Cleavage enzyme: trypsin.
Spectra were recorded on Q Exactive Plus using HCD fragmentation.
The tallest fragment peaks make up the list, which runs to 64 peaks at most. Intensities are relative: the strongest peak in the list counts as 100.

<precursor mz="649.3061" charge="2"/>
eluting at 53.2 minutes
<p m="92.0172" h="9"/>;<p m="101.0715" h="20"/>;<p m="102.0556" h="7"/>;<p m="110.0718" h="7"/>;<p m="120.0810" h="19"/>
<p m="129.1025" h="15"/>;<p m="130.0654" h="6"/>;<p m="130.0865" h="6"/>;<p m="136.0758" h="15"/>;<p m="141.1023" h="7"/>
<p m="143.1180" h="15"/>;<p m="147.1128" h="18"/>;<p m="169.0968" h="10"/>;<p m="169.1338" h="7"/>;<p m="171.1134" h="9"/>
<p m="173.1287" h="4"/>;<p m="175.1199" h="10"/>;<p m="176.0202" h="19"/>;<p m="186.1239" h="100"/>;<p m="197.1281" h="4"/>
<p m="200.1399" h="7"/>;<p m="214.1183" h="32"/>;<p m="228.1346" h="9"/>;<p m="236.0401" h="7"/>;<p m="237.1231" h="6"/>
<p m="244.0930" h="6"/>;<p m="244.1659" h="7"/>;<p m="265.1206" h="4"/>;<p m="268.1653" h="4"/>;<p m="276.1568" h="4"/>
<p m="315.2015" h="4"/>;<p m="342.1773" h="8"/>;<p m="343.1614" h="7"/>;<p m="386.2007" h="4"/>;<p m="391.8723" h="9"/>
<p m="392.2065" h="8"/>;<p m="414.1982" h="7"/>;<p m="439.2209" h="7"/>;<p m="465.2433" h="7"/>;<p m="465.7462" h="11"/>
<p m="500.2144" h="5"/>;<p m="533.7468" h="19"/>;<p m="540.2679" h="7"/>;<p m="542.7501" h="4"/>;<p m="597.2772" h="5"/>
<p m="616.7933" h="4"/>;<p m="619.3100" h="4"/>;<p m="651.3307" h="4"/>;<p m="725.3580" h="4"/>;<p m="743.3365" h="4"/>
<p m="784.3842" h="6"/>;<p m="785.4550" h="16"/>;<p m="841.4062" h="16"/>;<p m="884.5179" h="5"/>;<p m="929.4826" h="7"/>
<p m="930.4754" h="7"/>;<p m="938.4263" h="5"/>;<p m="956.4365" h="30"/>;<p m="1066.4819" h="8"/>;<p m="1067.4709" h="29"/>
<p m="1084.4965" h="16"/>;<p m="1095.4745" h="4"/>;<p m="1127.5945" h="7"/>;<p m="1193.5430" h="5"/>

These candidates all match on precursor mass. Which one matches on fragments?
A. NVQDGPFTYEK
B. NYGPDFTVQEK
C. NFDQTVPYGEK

NVQDGPFTYEK, listed as A. Matching the b and y ions to the spectrum gives 11 for A, 2 for B and 2 for C.

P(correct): 99%
Identified fragments:
101.0715 → immonium Q
102.0556 → immonium E
120.0810 → immonium F
129.1025 → y1-H2O
130.0865 → y1-NH3
136.0758 → immonium Y
147.1128 → y1
186.1239 → a2
200.1399 → int(VQ-CO)
214.1183 → b2
228.1346 → int(VQ)
237.1231 → int(TY-CO)
244.0930 → int(QD)
265.1206 → int(TY)
276.1568 → y2
342.1773 → b3
343.1614 → int(VQD)
439.2209 → y3
533.7468 → y9-H2O++
540.2679 → y4
542.7501 → y9++
784.3842 → y6
841.4062 → y7
938.4263 → y8-H2O
956.4365 → y8
1066.4819 → y9-H2O
1067.4709 → y9-NH3
1084.4965 → y9